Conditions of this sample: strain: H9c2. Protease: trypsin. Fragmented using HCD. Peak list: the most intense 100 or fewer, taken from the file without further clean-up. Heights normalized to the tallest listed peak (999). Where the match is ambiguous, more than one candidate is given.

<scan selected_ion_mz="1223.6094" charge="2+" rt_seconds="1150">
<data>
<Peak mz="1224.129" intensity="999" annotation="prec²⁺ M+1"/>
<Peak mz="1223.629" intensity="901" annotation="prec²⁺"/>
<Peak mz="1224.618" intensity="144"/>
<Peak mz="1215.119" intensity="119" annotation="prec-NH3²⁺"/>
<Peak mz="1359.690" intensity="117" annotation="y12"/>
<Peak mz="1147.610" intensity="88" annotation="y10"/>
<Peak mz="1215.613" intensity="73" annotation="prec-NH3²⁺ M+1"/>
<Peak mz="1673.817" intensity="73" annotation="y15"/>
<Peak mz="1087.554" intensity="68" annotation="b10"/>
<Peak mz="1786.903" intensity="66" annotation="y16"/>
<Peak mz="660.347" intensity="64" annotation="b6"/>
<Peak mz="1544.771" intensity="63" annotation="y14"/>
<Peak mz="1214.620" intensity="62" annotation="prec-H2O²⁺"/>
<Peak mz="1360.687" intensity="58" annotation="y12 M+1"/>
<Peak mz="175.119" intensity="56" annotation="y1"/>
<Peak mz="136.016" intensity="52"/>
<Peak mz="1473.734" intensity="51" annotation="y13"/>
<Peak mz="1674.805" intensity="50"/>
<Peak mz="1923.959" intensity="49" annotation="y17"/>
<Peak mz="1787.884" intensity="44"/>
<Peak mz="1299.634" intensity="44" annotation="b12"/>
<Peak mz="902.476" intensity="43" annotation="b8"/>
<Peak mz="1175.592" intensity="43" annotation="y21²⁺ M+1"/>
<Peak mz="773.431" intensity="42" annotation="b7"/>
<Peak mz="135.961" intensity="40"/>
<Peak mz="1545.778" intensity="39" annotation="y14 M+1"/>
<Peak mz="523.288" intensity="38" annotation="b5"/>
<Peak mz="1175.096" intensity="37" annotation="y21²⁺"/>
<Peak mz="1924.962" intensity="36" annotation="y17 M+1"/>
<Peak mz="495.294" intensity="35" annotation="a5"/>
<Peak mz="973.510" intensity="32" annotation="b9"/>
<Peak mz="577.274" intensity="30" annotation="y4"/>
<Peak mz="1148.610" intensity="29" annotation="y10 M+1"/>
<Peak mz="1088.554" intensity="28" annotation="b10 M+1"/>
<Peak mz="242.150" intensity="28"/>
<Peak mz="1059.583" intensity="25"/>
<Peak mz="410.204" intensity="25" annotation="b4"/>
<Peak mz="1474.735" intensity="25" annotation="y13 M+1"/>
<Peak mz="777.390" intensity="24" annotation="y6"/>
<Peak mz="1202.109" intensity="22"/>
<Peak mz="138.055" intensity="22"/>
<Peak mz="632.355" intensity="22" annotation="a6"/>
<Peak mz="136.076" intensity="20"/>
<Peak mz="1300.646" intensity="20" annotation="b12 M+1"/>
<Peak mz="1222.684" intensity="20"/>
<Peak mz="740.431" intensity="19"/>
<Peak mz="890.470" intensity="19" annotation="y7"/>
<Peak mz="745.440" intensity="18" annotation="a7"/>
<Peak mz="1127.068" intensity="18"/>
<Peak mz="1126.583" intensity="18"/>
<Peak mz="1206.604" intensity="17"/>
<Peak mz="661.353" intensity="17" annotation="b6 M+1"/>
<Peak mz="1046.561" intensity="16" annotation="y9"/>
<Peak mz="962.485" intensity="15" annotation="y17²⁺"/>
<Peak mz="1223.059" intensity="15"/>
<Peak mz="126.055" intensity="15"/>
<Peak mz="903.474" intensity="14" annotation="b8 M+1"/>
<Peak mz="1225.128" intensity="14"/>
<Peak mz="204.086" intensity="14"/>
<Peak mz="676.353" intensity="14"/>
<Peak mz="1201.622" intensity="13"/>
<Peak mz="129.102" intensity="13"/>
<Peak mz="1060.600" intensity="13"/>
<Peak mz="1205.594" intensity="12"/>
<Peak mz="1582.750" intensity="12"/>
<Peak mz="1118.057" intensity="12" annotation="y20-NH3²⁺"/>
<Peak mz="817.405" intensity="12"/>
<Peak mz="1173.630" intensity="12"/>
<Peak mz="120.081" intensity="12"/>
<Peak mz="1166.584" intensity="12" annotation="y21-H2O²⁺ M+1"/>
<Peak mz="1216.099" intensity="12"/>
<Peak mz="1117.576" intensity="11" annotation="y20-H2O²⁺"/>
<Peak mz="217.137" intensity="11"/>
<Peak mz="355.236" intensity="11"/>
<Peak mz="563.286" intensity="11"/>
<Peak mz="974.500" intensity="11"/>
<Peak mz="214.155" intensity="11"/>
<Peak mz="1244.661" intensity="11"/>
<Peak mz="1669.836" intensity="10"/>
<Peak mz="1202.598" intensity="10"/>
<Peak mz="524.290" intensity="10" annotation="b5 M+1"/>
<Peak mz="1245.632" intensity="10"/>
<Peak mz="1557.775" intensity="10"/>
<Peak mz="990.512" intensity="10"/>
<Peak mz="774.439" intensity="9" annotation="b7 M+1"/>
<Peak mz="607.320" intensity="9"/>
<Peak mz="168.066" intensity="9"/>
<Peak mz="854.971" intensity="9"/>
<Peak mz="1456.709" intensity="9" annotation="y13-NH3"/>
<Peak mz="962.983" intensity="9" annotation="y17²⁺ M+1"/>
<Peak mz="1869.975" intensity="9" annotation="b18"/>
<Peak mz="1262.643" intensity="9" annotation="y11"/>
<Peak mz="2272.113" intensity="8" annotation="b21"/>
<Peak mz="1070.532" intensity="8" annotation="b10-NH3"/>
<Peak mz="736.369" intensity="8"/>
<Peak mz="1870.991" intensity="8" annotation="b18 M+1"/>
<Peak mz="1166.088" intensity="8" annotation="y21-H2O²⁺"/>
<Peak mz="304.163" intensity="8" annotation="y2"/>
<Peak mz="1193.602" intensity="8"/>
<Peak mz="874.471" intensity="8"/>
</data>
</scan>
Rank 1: PPTNLHLEANPDTGVLTVSWER
Assignment confidence: 90%
Alternatives: none close
PTMs: none
Molecular formula: C108H168N30O35
Calculated monoisotopic mass: 2445.2288 Da
Matched intensity: 81%
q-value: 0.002
Measured neutral mass: 2445.204 Da
Peptide ends: one end was not made by the enzyme
Order taken from the database: P2-N4, G14-V15, T17-V18, S19-W20